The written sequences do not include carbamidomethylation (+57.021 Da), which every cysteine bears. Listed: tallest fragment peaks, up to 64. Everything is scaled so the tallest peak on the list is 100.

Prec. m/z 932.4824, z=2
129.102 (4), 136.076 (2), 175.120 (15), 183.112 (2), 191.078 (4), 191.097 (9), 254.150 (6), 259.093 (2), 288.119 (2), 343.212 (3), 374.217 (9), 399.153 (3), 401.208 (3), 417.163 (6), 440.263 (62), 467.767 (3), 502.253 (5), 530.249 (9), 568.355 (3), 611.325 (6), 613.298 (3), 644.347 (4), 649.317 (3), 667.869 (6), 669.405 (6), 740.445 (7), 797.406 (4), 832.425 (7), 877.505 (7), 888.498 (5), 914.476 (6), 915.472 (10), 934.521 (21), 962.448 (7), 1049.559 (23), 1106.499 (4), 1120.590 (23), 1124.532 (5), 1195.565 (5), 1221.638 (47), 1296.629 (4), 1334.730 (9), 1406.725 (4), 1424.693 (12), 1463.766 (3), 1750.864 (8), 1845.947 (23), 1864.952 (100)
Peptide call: LSAEEITADGHATKPPAR [secure, 99%]
Modified residues: none
Monoisotopic mass: 1862.9486 Da
Protein match: DNA topoisomerase 1 (topA, A0ABY3Z1Z7)
Protein positions: 488-505
Organism: Streptomyces rimosus
Observed mass: 1862.950 Da
Peak assignments: 175.120 y1 | 343.212 y3 | 440.263 y4 | 568.355 y5 | 669.405 y6 | 740.445 y7 | 877.505 y8 | 934.521 y9 | 467.767 y9++ | 1049.559 y10 | 1120.590 y11 | 1221.638 y12 | 611.325 y12++ | 1334.730 y13 | 667.869 y13++ | 1463.766 y14 | 832.425 y16++ | 1750.864 y17 | 401.208 b4 | 530.249 b5 | 1124.532 b11 | 1195.565 b12 | 1296.629 b13 | 1424.693 b14 | 183.112 b2-H2O | 254.150 b3-H2O | 797.406 b8-H2O | 1106.499 b11-H2O | 502.253 a5 | 259.093 internal EE | 288.119 internal SAE | 417.163 internal SAEE

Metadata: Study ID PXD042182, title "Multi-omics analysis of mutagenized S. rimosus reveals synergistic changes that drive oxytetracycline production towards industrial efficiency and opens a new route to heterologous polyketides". Sampled organism(s): Streptomyces rimosus subsp. rimosus. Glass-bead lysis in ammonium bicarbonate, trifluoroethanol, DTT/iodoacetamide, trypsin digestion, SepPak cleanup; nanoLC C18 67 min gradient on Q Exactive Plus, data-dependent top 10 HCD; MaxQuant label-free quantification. Conditions of this sample: material: cells. The protein sample was treated with trypsin for digestion. The software merged each recognised isotope cluster into one peak at charge 1.